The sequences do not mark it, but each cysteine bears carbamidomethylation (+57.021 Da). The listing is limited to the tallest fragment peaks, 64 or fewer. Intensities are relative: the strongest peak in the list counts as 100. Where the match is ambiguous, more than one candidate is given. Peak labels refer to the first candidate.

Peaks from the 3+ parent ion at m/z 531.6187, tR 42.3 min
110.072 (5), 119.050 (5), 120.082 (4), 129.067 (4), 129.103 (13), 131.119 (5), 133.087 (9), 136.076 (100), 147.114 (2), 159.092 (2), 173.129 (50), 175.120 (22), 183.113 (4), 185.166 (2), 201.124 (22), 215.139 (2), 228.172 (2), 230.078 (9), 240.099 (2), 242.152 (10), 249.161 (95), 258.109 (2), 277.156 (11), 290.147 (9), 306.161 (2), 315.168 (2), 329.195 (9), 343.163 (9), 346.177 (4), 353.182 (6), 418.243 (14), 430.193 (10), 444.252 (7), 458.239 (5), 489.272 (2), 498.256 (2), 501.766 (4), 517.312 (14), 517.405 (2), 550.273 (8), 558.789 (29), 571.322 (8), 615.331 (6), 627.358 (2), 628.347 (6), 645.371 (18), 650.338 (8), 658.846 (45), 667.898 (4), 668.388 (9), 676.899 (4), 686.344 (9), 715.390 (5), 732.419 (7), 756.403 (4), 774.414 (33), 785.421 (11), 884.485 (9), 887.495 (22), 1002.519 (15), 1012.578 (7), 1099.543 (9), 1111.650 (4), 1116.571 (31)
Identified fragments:
y1 +R	175.120
y2 +D	290.147
y3 +K	418.243
y4 +V	517.312
y5 +Q	645.371
y6 +Q(+0.98)	774.414
y7 +L	887.495
y7++	444.252
y8 +D	1002.519
y8++	501.766
y9 +N	1116.571
y9++	558.789
y10++ +L	615.331
y11++ +S	658.846
y12++ +I	715.390
b2 +YI	277.156
y5-H2O	627.358
y5-NH3	628.347
y6-H2O	756.403
y9-NH3	1099.543
y9-NH3++	550.273
y11-NH3++	650.338
b3-H2O	346.177
a2	249.161
int. IS-CO	173.129
int. IS-H2O	183.113
int. IS	201.124
int. VK	228.172
int. ND	230.078
int. Q(+0.98)Q	258.109
int. SLN	315.168
int. LND	343.163
int. SLND	430.193
Imm-Y	136.076
Top hit: YISLNDLQ(+0.98)QVKDR (0.99)
Modifications: deamidation on Q8; Protein match: Glycerophosphocholine cholinephosphodiesterase ENPP6 (ENPP6, Q6UWR7); Species: Homo sapiens; Neutral mass: 1591.834 Da

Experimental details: Species of origin: Homo sapiens. The protease used was trypsin. The peptide ions were fragmented by HCD.